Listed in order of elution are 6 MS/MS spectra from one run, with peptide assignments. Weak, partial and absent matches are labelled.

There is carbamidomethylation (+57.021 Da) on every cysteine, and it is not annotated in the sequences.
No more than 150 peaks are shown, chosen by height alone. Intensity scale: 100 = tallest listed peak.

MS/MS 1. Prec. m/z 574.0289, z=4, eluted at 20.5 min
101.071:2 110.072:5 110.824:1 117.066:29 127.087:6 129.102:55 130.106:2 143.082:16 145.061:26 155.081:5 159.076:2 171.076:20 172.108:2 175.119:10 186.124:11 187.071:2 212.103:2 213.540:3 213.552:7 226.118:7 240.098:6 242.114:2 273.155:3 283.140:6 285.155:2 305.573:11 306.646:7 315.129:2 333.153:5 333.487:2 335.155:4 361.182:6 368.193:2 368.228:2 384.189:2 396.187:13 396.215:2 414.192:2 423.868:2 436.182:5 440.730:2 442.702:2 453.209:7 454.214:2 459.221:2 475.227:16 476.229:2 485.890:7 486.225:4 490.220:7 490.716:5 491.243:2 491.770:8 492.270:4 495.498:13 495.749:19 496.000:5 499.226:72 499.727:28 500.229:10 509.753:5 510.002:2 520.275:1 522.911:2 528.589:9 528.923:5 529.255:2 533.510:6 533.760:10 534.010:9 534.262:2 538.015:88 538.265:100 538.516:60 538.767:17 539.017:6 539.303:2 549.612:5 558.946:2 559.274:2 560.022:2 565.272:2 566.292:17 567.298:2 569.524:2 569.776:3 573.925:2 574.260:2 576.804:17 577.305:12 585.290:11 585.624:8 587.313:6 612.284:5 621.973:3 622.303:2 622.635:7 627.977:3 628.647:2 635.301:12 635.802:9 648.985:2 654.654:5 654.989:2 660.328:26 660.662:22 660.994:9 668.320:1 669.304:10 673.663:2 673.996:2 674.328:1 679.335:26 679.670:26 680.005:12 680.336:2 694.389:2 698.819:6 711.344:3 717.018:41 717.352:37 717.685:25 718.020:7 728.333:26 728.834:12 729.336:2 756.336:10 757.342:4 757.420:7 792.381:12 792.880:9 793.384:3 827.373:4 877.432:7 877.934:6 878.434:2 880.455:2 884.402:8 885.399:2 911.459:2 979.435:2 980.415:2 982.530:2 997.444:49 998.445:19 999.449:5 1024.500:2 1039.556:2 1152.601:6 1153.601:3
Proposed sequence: GSP[+15.9949]GPQGIKGESGKP[+15.9949]GASGHNGER
Confidence in the match: fair, 75%
Fragment ions: y22⁴⁺ isotope = 538.27, y22⁴⁺ = 538.02, y10²⁺ = 499.23, y22⁴⁺ 2nd isotope = 538.52, y10 = 997.44, y22³⁺ = 717.02, y22³⁺ isotope = 717.35, a2 = 117.07, y10²⁺ isotope = 499.73, y21³⁺ = 679.34, b2 = 145.06, y20³⁺ = 660.33, y15²⁺ = 728.33, y21³⁺ isotope = 679.67, y22³⁺ 2nd isotope = 717.69, y20³⁺ isotope = 660.66, internal P[+15.9949]G = 171.08, y10 isotope = 998.45, y22⁴⁺ 3rd isotope = 538.77, internal P[+15.9949]GPQGI = 566.29, y4 = 475.23, internal P[+15.9949]G-CO = 143.08, internal P[+15.9949]GPQ = 396.19, y21³⁺ 2nd isotope = 680.01, y15²⁺ isotope = 728.83, y16²⁺ = 792.38, y13²⁺ = 635.30, y18³⁺ = 585.29, internal KG = 186.12, y6 = 669.30, y7 = 756.34, y1 = 175.12, y10²⁺ 2nd isotope = 500.23, y20³⁺ 2nd isotope = 660.99, y16²⁺ isotope = 792.88, y13²⁺ isotope = 635.80, y16³⁺ = 528.59, y9 = 884.40, y18³⁺ isotope = 585.62, internal P[+15.9949]GPQG = 453.21, y10-H2O²⁺ = 490.22, y15³⁺ = 485.89, y18²⁺ = 877.43, y22³⁺ 3rd isotope = 718.02, y5²⁺ = 306.65, internal PQ = 226.12, y3 = 361.18, y18²⁺ isotope = 877.93, internal GPQ = 283.14, internal GP-CO = 127.09, b3-H2O = 240.10, y5 = 612.28, y10³⁺ = 333.15, y21⁴⁺ = 509.75, immonium H = 110.07, y10 2nd isotope = 999.45, internal GP = 155.08, y16³⁺ isotope = 528.92, y8 = 827.37, y7 isotope = 757.34, y15³⁺ isotope = 486.23, y6²⁺ = 335.16, precursor-NH3⁴⁺ = 569.78, y19³⁺ = 627.98, internal SGK = 273.16, y16²⁺ 2nd isotope = 793.38, y4 isotope = 476.23, immonium Q = 101.07, y15²⁺ 2nd isotope = 729.34, internal GE = 187.07, internal P[+15.9949]GPQGI isotope = 567.30, y16³⁺ 2nd isotope = 529.26, y9 isotope = 885.40, internal AS = 159.08, y21³⁺ 3rd isotope = 680.34, y13³⁺ = 423.87, internal P[+15.9949]GA = 242.11, y8²⁺ = 414.19, b11 = 1024.50, b4 = 315.13, precursor-H2O⁴⁺ = 569.52, internal P[+15.9949]GPQG isotope = 454.21, y21⁴⁺ isotope = 510.00, y10-NH3 = 980.42, y9²⁺ = 442.70, y10-H2O = 979.44, y18²⁺ 2nd isotope = 878.43, y10³⁺ isotope = 333.49

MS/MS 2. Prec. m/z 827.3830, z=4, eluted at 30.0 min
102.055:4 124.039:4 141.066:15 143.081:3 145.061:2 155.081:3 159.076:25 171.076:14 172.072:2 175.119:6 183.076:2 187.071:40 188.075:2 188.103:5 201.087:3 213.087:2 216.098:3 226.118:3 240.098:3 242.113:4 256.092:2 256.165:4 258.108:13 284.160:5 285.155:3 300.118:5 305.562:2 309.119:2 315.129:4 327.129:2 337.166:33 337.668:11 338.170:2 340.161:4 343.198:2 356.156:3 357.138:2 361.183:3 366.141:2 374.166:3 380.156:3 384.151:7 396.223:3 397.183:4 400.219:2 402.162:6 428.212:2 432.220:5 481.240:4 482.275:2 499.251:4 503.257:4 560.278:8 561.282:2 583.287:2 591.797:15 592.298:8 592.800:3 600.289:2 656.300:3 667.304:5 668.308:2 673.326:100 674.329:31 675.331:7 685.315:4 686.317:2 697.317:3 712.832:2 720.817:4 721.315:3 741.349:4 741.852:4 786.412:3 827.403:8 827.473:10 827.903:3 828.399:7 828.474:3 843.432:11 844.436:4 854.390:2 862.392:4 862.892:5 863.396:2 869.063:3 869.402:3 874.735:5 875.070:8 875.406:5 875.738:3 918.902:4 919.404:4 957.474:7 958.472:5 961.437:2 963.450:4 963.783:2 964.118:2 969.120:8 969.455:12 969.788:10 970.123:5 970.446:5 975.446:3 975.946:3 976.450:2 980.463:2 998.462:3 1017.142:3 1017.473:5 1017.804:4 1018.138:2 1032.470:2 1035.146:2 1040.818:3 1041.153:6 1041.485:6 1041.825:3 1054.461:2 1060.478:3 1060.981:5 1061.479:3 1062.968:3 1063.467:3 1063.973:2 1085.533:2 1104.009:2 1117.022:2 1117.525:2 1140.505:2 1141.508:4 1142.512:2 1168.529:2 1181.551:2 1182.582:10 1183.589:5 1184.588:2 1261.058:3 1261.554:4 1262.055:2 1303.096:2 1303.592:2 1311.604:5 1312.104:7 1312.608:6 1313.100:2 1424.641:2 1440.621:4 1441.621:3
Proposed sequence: GEAGSP[+15.9949]GIP[+15.9949]GPKGEDGKDGSP[+15.9949]GEPGANGLP[+15.9949]GAAGER
Confidence in the match: fair, 65%
Fragment ions: y7 = 673.33, b2 = 187.07, y7²⁺ = 337.17, y7 isotope = 674.33, a2 = 159.08, y13²⁺ = 591.80, internal P[+15.9949]G = 171.08, b3 = 258.11, y31³⁺ isotope = 969.46, y7²⁺ isotope = 337.67, y9 = 843.43, y31³⁺ 2nd isotope = 969.79, y13 = 1182.58, y28³⁺ isotope = 875.07, y6 = 560.28, y13²⁺ isotope = 592.30, y31³⁺ = 969.12, y7 2nd isotope = 675.33, y10 = 957.47, b5-H2O = 384.15, b5 = 402.16, y1 = 175.12, y34³⁺ 2nd isotope = 1041.49, y34³⁺ isotope = 1041.15, internal P[+15.9949]GE = 300.12, y31³⁺ 3rd isotope = 970.12, y13 isotope = 1183.59, b8-H2O = 667.30, y4 = 432.22, y10 isotope = 958.47, y28³⁺ = 874.74, y33³⁺ isotope = 1017.47, y28³⁺ 2nd isotope = 875.41, internal P[+15.9949]GI = 284.16, b8 = 685.32, immonium E = 102.06, b4 = 315.13, internal PGANG = 397.18, internal PGAN = 340.16, y16²⁺ isotope = 741.85, y21²⁺ = 963.45, y5 = 503.26, b28²⁺ isotope = 1261.55, y9 isotope = 844.44, internal P[+15.9949]GA = 242.11, y33³⁺ 2nd isotope = 1017.80, y16²⁺ = 741.35, internal GP = 155.08, y34³⁺ 3rd isotope = 1041.83, b23²⁺ isotope = 1063.47, b3-H2O = 240.10, a5 = 374.17, internal AA = 143.08, internal P[+15.9949]GPK = 396.22, y8 = 786.41, internal AGS = 216.10, y34³⁺ = 1040.82, b23²⁺ = 1062.97, b28²⁺ = 1261.06, y3 = 361.18, internal NGL = 285.16, internal PGA = 226.12, y33³⁺ = 1017.14, y13²⁺ 2nd isotope = 592.80, internal EA = 201.09, y28³⁺ 3rd isotope = 875.74, y7-NH3 = 656.30, internal GS = 145.06, y12 = 1085.53, y6 isotope = 561.28, b2 isotope = 188.08, b28²⁺ 2nd isotope = 1262.06, y33³⁺ 3rd isotope = 1018.14, y13 2nd isotope = 1184.59, y28-NH3²⁺ isotope = 1303.59, b23-NH3²⁺ = 1054.46, b8-H2O isotope = 668.31, b23²⁺ 2nd isotope = 1063.97, y28-NH3²⁺ = 1303.10, y7²⁺ 2nd isotope = 338.17, internal EA-H2O = 183.08, y13-NH3²⁺ = 583.29, internal NG = 172.07, b8 isotope = 686.32

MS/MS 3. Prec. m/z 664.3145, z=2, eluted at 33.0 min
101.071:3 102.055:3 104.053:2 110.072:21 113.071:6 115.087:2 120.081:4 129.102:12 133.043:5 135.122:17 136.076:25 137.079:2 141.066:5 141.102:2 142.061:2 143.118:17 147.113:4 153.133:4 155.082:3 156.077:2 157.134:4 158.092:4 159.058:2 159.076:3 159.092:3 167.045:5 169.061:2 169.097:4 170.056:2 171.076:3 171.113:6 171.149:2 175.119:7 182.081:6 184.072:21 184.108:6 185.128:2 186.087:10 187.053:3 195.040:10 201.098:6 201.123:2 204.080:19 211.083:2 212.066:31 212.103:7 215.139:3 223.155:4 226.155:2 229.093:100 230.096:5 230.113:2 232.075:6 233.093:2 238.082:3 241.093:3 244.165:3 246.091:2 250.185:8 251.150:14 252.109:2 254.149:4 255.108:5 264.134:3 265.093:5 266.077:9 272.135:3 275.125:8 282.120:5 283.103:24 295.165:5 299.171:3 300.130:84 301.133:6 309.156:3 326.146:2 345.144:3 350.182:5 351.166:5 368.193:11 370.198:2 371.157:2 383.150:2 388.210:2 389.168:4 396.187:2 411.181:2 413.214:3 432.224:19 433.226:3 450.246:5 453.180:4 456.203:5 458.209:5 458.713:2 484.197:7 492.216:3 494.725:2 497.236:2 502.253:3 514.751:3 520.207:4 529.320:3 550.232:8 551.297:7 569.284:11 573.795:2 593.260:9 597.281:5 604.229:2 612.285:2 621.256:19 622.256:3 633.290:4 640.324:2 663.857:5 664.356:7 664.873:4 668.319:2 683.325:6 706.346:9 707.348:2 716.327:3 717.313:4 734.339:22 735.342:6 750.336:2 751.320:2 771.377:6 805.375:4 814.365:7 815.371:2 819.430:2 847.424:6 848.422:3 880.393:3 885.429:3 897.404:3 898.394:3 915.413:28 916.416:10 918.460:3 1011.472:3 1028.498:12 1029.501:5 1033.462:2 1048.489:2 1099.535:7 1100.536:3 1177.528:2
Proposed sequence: NNAITMNHHLY
Confidence in the match: firm, 99%
Modified residues: none; Calculated monoisotopic mass: 1326.6139 Da; Protein's organism: Mus musculus; Termini: one end was not made by the enzyme
Fragment ions: b2 = 229.09, b3 = 300.13, b2-NH3 = 212.07, y7 = 915.41, immonium Y = 136.08, b3-NH3 = 283.10, immonium H = 110.07, y3 = 432.22, internal HL = 251.15, y8 = 1028.50, y4 = 569.28, y7 isotope = 916.42, internal NA = 186.09, internal HH = 275.13, internal TMNH = 484.20, y6 = 814.37, y9 = 1099.54, b3 isotope = 301.13, y5 = 683.33, a2 = 201.10, y1 = 182.08, y8 isotope = 1029.50, b2 isotope = 230.10, y7²⁺ = 458.21, b3-H2O = 282.12, y2 = 295.17, internal NA-CO = 158.09, internal HL-CO = 223.16, internal AI-CO = 157.13, internal MNHH = 520.21, internal NHH = 389.17, y7-NH3 = 898.39, y3 isotope = 433.23, a3 = 272.14, y9 isotope = 1100.54, internal IT = 215.14, y8²⁺ = 514.75, b4 = 413.21, y7-H2O = 897.40, internal NAI = 299.17, internal NHHL = 502.25, y8-NH3 = 1011.47, y7²⁺ isotope = 458.71, internal NH = 252.11, internal MNH = 383.15, b5-NH3 = 497.24, immonium Y isotope = 137.08, y6 isotope = 815.37, internal MN = 246.09, immonium M = 104.05, b2-H2O = 211.08, internal TM = 233.09, internal HHL = 388.21, b9 = 1033.46, b4-NH3 = 396.19, internal AI = 185.13

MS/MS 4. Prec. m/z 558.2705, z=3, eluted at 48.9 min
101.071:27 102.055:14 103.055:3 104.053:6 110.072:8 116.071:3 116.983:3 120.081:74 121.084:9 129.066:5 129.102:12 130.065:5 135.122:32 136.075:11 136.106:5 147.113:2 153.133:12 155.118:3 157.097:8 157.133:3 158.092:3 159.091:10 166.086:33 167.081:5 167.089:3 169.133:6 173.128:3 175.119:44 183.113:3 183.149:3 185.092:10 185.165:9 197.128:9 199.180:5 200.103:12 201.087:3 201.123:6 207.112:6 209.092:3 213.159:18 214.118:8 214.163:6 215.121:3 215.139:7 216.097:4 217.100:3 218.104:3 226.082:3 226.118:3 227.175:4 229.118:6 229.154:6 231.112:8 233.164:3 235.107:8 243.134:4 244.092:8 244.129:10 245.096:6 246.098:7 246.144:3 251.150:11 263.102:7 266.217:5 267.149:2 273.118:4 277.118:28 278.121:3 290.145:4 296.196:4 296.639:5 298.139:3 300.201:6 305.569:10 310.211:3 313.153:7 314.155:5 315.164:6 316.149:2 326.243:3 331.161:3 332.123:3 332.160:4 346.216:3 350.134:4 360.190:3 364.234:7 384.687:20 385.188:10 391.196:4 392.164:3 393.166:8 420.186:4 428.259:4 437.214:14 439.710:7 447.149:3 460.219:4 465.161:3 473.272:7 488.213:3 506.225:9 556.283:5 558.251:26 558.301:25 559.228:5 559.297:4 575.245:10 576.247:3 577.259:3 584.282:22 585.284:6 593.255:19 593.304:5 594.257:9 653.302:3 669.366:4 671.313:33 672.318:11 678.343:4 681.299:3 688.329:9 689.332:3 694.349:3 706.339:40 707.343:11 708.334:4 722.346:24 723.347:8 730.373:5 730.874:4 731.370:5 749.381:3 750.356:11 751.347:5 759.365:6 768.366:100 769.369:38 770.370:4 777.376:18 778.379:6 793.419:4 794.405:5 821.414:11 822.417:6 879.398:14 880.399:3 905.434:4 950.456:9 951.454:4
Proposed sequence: KDFDSLAQPSFFDR
Confidence in the match: firm, 99%
Modified residues: none; Calculated monoisotopic mass: 1671.7893 Da; Protein's organism: Mus musculus; Termini: one end was not made by the enzyme
Fragment ions: y6 = 768.37, immonium F = 120.08, y1 = 175.12, b6 = 706.34, y6 isotope = 769.37, y5 = 671.31, immonium Q = 101.07, y4 = 584.28, y6²⁺ = 384.69, b5 = 593.26, b7 = 777.38, y3 = 437.21, y7-NH3 = 879.40, internal AQ = 200.10, b6 isotope = 707.34, y6-H2O = 750.36, y5 isotope = 672.32, b5-H2O = 575.25, b2 = 244.13, y6²⁺ isotope = 385.19, internal PS = 185.09, b6-H2O = 688.33, b4 = 506.23, internal PSFFD = 594.26, immonium F isotope = 121.08, internal SF = 235.11, internal PS-CO = 157.10, y7-H2O²⁺ = 439.71, internal DF = 263.10, internal SL = 201.12, b7 isotope = 778.38, y4 isotope = 585.28, b7-H2O = 759.37, internal SF-CO = 207.11, y6-NH3 = 751.35, internal PS-H2O = 167.08, y6 2nd isotope = 770.37, b3 = 391.20, a6 = 678.34, y2-NH3 = 273.12, b8 = 905.43, internal FDS = 350.13, y3-NH3 = 420.19, internal PSF = 332.16, y2 = 290.15, internal QPSF = 460.22, y7-NH3 isotope = 880.40, b4-H2O = 488.21, b2-H2O = 226.12, a7 = 749.38, internal FDS-H2O = 332.12, b5-H2O isotope = 576.25, b6-H2O isotope = 689.33, y1-NH3 = 158.09, internal SL-H2O = 183.11, internal SL-CO = 173.13, internal DSL-H2O = 298.14, y5-H2O = 653.30, internal DFDS = 465.16, internal DSL = 316.15

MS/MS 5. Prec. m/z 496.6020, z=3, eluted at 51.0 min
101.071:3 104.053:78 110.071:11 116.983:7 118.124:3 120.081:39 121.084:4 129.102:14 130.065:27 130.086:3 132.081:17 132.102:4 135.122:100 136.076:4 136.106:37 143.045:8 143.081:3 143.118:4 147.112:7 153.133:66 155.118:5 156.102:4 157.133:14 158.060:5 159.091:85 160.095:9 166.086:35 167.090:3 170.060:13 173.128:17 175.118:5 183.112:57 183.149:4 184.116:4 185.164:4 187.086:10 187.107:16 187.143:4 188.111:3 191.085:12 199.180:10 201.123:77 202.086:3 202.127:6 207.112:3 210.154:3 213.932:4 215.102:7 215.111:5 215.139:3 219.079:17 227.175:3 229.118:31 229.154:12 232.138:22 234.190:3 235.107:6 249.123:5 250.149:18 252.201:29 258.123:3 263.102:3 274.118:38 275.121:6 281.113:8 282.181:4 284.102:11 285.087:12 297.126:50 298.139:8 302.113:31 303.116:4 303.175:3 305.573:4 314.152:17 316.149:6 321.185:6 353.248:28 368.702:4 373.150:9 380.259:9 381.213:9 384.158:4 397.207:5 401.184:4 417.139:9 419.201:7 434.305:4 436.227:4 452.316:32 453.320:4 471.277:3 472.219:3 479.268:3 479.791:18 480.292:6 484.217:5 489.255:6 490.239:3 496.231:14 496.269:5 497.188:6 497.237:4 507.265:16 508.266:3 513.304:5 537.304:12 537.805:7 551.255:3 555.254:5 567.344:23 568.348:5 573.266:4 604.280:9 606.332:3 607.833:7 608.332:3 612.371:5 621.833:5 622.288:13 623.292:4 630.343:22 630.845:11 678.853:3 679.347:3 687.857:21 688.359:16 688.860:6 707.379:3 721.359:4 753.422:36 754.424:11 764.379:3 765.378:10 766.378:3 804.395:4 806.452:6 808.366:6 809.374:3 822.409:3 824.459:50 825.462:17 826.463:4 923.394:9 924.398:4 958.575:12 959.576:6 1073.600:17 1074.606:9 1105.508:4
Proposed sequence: LDWDK[+6.0201]AWDVTVK[+6.0201]
Confidence in the match: firm, 99%
Modified residues: a heavy SILAC label on K5 and a heavy SILAC label on K12; Calculated monoisotopic mass: 1486.7859 Da; Protein's organism: Mus musculus
Fragment ions: y1-H2O = 135.12, immonium W = 159.09, a2 = 201.12, y1 = 153.13, y7 = 824.46, y1-NH3 = 136.11, y6 = 753.42, y4 = 452.32, b2 = 229.12, y2 = 252.20, y3 = 353.25, y5 = 567.34, y10²⁺ = 630.34, y11²⁺ = 687.86, y8²⁺ = 479.79, y7 isotope = 825.46, y9 = 1073.60, internal WDK[+6.0201]A = 507.27, y11²⁺ isotope = 688.36, y8 = 958.58, y9²⁺ = 537.30, y10²⁺ isotope = 630.85, y6 isotope = 754.42, internal AWD = 373.15, immonium W isotope = 160.10, y9 isotope = 1074.61, internal DWD = 417.14, internal DVT-H2O = 298.14, y9²⁺ isotope = 537.81, y8 isotope = 959.58, internal DK[+6.0201]A = 321.19, a2 isotope = 202.13, y8²⁺ isotope = 480.29, internal DVT = 316.15, y7-H2O = 806.45, y11²⁺ 2nd isotope = 688.86, y10-NH3²⁺ = 621.83, y5 isotope = 568.35, y4-H2O = 434.31, y4 isotope = 453.32, internal WDK[+6.0201] = 436.23, y7 2nd isotope = 826.46, y6-NH3²⁺ = 368.70, y11-H2O²⁺ = 678.85, y2-H2O = 234.19, internal DWDK[+6.0201] = 551.26, internal WDK[+6.0201]A isotope = 508.27, internal AWDV = 472.22, y8-NH3²⁺ = 471.28

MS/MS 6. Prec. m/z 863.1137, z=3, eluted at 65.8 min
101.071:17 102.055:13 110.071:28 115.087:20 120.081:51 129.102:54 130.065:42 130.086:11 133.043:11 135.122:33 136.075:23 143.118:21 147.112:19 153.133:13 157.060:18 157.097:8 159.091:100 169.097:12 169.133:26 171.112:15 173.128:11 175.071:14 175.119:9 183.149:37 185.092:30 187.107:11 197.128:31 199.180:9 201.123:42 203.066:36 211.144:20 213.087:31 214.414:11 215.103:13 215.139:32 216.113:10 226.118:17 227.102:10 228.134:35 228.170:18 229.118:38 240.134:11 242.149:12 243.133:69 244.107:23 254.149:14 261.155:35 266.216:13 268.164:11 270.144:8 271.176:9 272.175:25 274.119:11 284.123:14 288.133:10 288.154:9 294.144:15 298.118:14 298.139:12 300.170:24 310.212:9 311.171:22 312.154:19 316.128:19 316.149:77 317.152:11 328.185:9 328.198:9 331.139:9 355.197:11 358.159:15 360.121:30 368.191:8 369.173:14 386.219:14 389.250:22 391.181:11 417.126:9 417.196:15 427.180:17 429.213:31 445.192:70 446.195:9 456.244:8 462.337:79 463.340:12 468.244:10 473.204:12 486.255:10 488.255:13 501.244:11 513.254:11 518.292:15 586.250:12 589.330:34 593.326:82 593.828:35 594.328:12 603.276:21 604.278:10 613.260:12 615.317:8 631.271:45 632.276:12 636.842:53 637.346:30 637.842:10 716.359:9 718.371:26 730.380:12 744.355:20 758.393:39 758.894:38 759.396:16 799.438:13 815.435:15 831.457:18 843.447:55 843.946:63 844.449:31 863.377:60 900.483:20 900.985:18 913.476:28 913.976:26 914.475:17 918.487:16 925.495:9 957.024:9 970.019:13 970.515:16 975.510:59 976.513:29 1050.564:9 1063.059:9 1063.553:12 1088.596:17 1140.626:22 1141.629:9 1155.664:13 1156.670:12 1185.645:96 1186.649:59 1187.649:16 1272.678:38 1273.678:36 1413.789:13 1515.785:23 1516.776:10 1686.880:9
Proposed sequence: SDLEWLRGIGWSPLGSLEAEKNK at M+2
Confidence in the match: good, 90%
Modified residues: none; Calculated monoisotopic mass: 2584.3286 Da; Protein's organism: Mus musculus
Fragment ions: immonium W = 159.09, y11 = 1185.65, y11²⁺ = 593.33, b3 = 316.15, b4 = 445.19, internal LE = 243.13, y16²⁺ isotope = 843.95, y9 = 975.51, y11 isotope = 1186.65, y16²⁺ = 843.45, y1-H2O = 129.10, y12²⁺ = 636.84, b5 = 631.27, internal SL = 201.12, y14²⁺ = 758.39, y12 = 1272.68, y14²⁺ isotope = 758.89, internal DL = 229.12, internal PL-CO = 183.15, b2 = 203.07, y12 isotope = 1273.68, y11²⁺ isotope = 593.83, internal GIG = 228.13, y2 = 261.16, y5 = 589.33, internal LE-CO = 215.14, y16²⁺ 2nd isotope = 844.45, internal LEW = 429.21, y12²⁺ isotope = 637.35, internal SP = 185.09, y9 isotope = 976.51, y6 = 718.37, internal WL-CO = 272.18, internal WL = 300.17, y14 = 1515.79, internal GW = 244.11, y3 = 389.25, a5 = 603.28, internal GI-CO = 143.12, y8-H2O = 900.48, internal PL = 211.14, b6 = 744.36, internal EW = 316.13, y1 = 147.11, y7 = 831.46, y10 = 1088.60, b4-H2O = 427.18, y14²⁺ 2nd isotope = 759.40, y11 2nd isotope = 1187.65, y8 = 918.49, a4 = 417.20, internal DLE = 358.16, y4 = 518.29, internal GI = 171.11, internal EW-H2O = 298.12, a2 = 175.07, y9²⁺ = 488.26, immonium E = 102.06, b3-H2O = 298.14, b5 isotope = 632.28, b5-H2O = 613.26, y11²⁺ 2nd isotope = 594.33, internal WS = 274.12, internal PLG = 268.16, internal SL-CO = 173.13, b3 isotope = 317.15, internal SPLG = 355.20, y1-NH3 = 130.09, internal GW-CO = 216.11, y14 isotope = 1516.78, internal EW-CO = 288.13, a5 isotope = 604.28, y12²⁺ 2nd isotope = 637.84, internal GWS = 331.14, b4 isotope = 446.20, a3 = 288.15, a6 = 716.36, internal SP-CO = 157.10

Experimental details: The sample derives from Mus musculus. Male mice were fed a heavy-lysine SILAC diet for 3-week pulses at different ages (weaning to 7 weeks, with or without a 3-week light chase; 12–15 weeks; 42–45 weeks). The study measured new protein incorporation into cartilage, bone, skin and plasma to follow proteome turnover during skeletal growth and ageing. Enzymatic digestion was performed using trypsin. The fragments were produced by HCD.